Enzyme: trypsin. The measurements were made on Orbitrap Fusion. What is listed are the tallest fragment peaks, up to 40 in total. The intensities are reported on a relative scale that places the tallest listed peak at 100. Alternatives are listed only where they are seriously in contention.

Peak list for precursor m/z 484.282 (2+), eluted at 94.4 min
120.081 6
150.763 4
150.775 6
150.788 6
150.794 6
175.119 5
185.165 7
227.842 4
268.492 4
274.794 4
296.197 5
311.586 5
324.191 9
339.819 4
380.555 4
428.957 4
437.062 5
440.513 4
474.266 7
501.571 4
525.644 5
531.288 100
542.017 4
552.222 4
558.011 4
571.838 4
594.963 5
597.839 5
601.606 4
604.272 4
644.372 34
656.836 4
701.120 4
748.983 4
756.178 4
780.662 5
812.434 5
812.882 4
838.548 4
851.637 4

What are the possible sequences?
(pyro)-QLVIGGLER
Assignment confidence: 0.98
Other contenders: none found

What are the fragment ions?
y1: 175.119
a3: 296.197
b3: 324.191
y4: 474.266
y5: 531.288
y6: 644.372

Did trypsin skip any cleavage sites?
Missed sites: 0.